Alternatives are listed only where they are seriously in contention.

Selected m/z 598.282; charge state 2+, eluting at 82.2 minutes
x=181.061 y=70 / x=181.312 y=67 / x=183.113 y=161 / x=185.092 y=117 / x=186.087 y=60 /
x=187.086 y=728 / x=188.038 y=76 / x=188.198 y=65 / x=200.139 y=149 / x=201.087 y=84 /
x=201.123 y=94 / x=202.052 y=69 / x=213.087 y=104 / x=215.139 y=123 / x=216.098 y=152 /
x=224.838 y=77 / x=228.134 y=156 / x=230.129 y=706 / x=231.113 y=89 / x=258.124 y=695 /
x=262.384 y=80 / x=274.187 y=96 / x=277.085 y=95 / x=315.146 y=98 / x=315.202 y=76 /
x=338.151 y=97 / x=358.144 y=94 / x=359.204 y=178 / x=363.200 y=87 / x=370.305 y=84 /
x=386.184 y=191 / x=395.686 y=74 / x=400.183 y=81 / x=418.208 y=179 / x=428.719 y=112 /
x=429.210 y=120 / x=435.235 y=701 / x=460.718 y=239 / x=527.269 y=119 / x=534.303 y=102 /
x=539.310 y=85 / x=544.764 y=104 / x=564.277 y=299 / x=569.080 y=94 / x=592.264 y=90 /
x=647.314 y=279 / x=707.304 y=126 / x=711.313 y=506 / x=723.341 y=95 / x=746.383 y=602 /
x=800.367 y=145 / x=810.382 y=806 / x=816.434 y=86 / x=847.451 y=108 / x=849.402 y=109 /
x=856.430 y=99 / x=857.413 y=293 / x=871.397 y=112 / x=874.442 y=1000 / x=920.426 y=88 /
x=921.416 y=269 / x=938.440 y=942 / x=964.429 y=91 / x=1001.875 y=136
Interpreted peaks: 435.235 is y3; 564.277 is y4; 711.313 is y5; 810.382 is y6; 938.440 is y7; 258.124 is b2; 386.184 is b3; 418.208 is y3-NH3; 647.314 is y5-CH4SO; 746.383 is y6-CH4SO; 874.442 is y7-CH4SO; 920.426 is y7-H2O; 921.416 is y7-NH3; 460.718 is y7-H2O^2; 230.129 is a2; 200.139 is internal QV-CO; 228.134 is internal QV; 277.085 is internal M[Oxidation]E; 315.146 is internal WQ
Likeliest peptide: AWQVM[Oxidation]EPYR
Certainty: very high
Modifications: oxidation on M5
Elemental formula: C54H78N14O15S
Calculated mass: 1194.5492 Da
Matched intensity: 60%
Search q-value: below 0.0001
Protein: Uncharacterized protein (CT2147, Q8KAK9)
Protein positions: 266-274

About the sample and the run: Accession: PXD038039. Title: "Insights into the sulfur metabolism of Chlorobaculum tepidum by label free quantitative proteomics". Sample origin: Chlorobaculum tepidum TLS. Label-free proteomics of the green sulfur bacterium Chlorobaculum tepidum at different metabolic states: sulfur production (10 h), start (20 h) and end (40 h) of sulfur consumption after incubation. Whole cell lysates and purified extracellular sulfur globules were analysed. Sample details: material: whole cell lysate; time: 40 hours post incubation. Cleavage enzyme: trypsin. Acquired with HCD fragmentation.